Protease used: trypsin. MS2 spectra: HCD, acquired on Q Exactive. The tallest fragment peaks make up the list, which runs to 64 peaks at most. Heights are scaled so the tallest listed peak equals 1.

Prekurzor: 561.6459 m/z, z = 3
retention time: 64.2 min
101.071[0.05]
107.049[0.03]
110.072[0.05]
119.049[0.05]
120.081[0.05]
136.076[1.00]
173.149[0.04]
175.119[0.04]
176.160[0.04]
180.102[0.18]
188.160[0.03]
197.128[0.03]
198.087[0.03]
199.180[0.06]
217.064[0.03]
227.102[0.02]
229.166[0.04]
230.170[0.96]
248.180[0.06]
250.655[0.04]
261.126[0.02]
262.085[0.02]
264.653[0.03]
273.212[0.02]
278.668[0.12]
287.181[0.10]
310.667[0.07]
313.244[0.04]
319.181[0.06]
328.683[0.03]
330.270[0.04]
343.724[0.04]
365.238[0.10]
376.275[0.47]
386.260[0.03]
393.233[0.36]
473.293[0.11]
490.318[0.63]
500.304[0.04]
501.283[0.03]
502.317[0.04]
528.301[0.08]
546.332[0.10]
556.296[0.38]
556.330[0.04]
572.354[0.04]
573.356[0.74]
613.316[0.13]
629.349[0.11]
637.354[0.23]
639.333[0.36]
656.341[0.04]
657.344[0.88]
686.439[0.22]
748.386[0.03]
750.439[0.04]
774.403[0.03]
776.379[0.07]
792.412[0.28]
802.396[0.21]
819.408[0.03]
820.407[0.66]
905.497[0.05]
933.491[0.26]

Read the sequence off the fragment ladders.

The precursor at m/z 561.6459 with charge 3+ has a neutral mass of 1681.916 Da.

With water plus a proton (19.018) as the starting point, the y ladder from the C-terminus reads:
y1 376.275: +357.257 = K(+229.16)
y2 490.318: +114.043 = N
y3 637.354: +147.036 = M(+15.99)
y4 750.439: +113.085 = L/I
Last y ion to whole peptide (MH+): 932.48 = unidentified residues

b ladder, read from the N-terminal end, beginning with a proton (1.007):
b1 393.233: +392.226 = Y with the terminal +229.16
b2 556.296: +163.063 = Y
b3 657.344: +101.048 = T
b4 820.407: +163.063 = Y
b5 933.491: +113.084 = L/I

Sequence matched: [+229.1629]-YYTYLIM[+15.9949]NK[+229.1629] (theoretical mass 1681.916 Da). The masses do not tell L from I, so that choice is not read from the ladders.

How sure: 99%
Interpreted peaks: 136.076 [imm. Y] | 230.170 [tag ion] | 657.344 [b3] | 573.356 [y3-64] | 820.407 [b4] | 490.318 [y2] | 376.275 [y1] | 556.296 [b2] | 393.233 [b1] | 639.333 [b3-18] | 792.412 [a4] | 933.491 [b5] | 637.354 [y3] | 686.439 [y4-64] | 802.396 [b4-18] | 629.349 [a3] | 473.293 [y2-17] | 365.238 [a1] | 287.181 [y3-64^2] | 528.301 [a2] | 310.667 [y3-17^2] | 319.181 [y3^2] | 905.497 [a5] | 750.439 [y4] | 262.085 [int M[+15.9949]N] | 261.126 [int IM[+15.9949]]